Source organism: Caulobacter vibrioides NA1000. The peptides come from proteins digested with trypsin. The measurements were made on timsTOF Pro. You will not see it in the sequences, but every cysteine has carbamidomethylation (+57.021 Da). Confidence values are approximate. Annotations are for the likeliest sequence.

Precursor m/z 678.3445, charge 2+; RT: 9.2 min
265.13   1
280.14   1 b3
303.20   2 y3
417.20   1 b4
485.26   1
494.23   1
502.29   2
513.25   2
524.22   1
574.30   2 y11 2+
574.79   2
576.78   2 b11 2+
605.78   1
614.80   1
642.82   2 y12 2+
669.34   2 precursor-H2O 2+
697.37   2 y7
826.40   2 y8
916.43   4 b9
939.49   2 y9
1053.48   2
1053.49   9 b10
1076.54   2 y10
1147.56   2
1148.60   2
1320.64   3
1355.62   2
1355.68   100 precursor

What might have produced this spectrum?
AHAHLEAGEHVGK
Estimated probability: 0.99
Not ruled out: none